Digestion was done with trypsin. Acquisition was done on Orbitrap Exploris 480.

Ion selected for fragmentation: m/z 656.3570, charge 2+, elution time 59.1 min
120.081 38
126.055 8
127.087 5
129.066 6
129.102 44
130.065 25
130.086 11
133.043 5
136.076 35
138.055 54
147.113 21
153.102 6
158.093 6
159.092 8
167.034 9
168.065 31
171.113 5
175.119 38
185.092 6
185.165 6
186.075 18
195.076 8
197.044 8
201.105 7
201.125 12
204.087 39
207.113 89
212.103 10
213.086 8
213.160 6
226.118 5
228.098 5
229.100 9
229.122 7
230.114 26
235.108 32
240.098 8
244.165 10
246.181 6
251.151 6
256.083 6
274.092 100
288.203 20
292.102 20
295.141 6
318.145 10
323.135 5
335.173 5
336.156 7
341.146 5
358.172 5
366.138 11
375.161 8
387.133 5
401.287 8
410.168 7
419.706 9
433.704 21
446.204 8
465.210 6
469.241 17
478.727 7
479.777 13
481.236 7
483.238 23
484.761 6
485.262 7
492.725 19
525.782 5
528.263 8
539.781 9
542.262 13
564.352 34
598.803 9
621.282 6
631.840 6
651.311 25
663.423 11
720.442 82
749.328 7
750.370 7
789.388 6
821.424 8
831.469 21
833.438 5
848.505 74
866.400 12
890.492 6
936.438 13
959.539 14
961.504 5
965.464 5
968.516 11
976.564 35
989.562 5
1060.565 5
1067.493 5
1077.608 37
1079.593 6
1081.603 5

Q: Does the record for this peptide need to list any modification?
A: No, none to report.

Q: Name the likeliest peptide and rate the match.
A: SFTQQGVYILR (confidence 99%)

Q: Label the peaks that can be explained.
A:
ion	m/z
imm F	120.081
imm Y	136.076
y1-NH3	158.093
y1	175.119
a2	207.113
b2	235.108
y2	288.203
b3-H2O	318.145
b3	336.156
int(TQQ)	358.172
y3	401.287
b4-H2O	446.204
y4	564.352
y5	663.423
y6	720.442
y7-NH3	831.469
y7	848.505
y8-NH3	959.539
y8	976.564
y9	1077.608

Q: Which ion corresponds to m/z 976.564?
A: The annotation at m/z 976.564 is y8, which stands for the last 8 residues (QQGVYILR), charge 1+.